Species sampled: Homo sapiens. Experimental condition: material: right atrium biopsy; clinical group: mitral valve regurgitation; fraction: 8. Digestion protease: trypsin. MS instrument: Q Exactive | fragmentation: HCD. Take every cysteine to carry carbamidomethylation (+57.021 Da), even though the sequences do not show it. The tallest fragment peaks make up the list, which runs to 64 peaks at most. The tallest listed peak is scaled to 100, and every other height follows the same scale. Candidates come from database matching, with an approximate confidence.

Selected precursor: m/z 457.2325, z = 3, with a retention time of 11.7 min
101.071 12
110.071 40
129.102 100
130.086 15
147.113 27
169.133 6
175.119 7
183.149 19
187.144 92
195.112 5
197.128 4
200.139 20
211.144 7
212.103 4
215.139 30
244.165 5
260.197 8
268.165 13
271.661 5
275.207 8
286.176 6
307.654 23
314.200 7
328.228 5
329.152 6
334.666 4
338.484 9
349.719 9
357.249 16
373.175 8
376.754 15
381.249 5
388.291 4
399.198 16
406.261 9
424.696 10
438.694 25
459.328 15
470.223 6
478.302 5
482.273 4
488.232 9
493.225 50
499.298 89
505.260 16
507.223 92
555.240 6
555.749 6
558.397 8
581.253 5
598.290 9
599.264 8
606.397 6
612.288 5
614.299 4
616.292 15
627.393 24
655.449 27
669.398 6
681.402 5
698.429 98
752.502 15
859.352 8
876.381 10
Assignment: RRGEDMMHPLK
Assignment confidence: 99%
Alternative assignments: none close
Modified residues: none | Chemical formula: C56H96N20O16S2 | Monoisotopic mass: 1368.6755 Da | Intensity explained: 34% | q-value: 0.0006 | Neutral mass: 1368.676 Da | Order not shown by the fragments: R1-D5
Annotated peaks:
immonium H: 110.071
y1-H2O: 129.102
y1-NH3: 130.086
y1: 147.113
y2: 260.197
b5^2: 307.654
y3: 357.249
b6^2: 373.175
b7^2: 438.694
b8^2: 507.223
b9^2: 555.749
y10-H2O^2: 598.290
b10^2: 612.288
b5: 614.299
b7-NH3: 859.352
b7: 876.381
Looks chimeric with: KEETQPPVALKK, 3+, precursor 456.60. Ions: y2 275.207, y3 388.291, y4 459.328, b4 488.232, y5 558.397, b5 616.292, y6 655.449, y7 752.502